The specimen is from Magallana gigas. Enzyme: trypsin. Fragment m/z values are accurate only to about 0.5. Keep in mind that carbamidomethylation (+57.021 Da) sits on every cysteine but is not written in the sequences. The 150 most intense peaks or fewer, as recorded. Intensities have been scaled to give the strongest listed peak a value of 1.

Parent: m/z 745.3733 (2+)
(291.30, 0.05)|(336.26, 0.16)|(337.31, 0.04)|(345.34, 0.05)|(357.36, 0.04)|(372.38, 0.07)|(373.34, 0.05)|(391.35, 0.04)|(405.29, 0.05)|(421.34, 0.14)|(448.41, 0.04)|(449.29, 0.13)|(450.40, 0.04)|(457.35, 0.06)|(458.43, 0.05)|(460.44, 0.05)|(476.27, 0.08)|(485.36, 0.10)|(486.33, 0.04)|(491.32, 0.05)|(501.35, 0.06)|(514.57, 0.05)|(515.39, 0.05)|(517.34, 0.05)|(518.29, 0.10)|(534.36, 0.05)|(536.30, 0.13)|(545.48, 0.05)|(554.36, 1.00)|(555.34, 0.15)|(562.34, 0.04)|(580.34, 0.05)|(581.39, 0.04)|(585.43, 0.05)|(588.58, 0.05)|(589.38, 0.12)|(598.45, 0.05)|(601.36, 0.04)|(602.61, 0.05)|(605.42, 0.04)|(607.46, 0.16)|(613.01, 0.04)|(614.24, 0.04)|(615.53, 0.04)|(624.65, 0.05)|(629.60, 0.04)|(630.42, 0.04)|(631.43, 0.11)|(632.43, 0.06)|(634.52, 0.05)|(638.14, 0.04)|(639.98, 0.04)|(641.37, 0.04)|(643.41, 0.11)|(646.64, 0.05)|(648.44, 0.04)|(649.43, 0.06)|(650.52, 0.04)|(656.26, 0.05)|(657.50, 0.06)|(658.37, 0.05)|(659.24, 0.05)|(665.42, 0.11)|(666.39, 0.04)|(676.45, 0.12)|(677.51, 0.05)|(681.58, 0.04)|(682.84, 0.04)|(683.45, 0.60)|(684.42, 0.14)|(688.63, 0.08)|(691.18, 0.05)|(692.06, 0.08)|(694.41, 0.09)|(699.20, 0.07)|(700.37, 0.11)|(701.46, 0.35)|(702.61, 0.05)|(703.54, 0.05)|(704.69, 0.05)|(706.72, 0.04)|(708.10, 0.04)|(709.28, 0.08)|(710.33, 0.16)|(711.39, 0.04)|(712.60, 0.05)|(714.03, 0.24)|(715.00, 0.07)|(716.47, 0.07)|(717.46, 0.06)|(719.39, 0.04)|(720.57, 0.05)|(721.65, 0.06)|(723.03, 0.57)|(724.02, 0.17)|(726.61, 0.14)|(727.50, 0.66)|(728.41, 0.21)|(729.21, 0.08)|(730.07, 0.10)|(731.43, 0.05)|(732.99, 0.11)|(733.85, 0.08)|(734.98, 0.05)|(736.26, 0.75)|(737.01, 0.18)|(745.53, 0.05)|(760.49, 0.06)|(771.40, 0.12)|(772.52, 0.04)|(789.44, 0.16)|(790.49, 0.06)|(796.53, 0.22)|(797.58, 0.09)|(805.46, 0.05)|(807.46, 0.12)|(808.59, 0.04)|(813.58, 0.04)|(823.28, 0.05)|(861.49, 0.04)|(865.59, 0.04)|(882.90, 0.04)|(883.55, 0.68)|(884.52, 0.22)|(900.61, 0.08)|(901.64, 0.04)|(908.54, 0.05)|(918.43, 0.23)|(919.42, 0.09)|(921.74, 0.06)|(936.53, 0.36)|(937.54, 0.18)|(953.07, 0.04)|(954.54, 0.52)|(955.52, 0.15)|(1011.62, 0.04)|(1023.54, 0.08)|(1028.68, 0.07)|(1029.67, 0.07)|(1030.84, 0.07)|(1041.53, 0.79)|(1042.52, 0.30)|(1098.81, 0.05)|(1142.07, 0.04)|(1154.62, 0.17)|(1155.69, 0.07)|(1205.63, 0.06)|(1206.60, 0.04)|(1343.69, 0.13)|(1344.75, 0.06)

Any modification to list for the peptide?
No, none.

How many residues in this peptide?
Number of residues: 13.

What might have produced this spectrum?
{"FGMLSASLEPYFK": "99%"}

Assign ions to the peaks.
y3 457.35
y4 554.36
y5 683.45
y6 796.53
y7 883.55
y8 954.54
y9 1041.53
y10 1154.62
y11(2+) 643.41
b3 336.26
b4 449.29
b5 536.30
b6 607.46
b7 694.41
b8 807.46
b9 936.53
b12 1343.69
y5-18 665.42
b5-18 518.29
b6-18 589.38
b7-18 676.45
b8-18 789.44
b9-18 918.43
a4 421.34
p-18(2+) 736.26
b4+i 450.40
y4+i 555.34
b7-18+i 677.51
y5+i 684.42
b8-18+i 790.49
y6+i 797.58
b8+i 808.59
y7+i 884.52
b9-18+i 919.42
y8+i 955.52
y9+i 1042.52
y10+i 1155.69
b12+i 1344.75

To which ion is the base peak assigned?
mz=554.36; ion=y4; description=the last 4 residues (PYFK), charge 1+

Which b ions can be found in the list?
b3, b4, b5, b6, b7, b8, b9 and b12.